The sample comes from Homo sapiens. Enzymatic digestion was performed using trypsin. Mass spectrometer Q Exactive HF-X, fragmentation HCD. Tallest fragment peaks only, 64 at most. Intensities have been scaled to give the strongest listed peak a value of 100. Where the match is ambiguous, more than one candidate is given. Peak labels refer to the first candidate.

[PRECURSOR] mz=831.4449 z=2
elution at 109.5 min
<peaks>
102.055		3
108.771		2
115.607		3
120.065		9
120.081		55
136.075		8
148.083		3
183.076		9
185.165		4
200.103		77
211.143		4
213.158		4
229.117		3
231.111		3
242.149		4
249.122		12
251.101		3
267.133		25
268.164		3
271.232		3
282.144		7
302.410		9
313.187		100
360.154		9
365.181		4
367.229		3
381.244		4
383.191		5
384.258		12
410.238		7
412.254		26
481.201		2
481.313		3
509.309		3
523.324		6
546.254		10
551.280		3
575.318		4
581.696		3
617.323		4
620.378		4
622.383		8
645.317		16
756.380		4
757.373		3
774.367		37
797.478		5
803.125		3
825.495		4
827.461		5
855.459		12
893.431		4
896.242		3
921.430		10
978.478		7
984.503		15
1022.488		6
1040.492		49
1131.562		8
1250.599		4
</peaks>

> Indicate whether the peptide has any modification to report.
No modifications to list.

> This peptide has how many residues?
15 residues long.

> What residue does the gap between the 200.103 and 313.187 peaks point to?
gap=113.084; residue=leucine or isoleucine (L/I); residue mass=113.084

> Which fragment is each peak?
120.065 y1, 267.133 y2, 1040.492 y9, 200.103 b2, 313.187 b3, 412.254 b4, 509.309 b5, 102.055 y1-H2O, 249.122 y2-H2O, 1022.488 y9-H2O, 183.076 b2-NH3, 384.258 a4, 481.313 a5, 185.165 int(LV-CO), 211.143 int(PL), 213.158 int(LV), 229.117 int(VE), 242.149 int(QL), 282.144 int(PPS), 383.191 int(PPST), 546.254 int(PPSTY), 120.081 imm. F, 136.075 imm. Y

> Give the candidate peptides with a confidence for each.
AQLVPLPPSTYVEFT
Match probability: 99%
Other possibilities: -

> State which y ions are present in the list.
y1, y2 and y9.

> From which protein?
Alpha-2-HS-glycoprotein (AHSG, P02765), residues 188 to 202.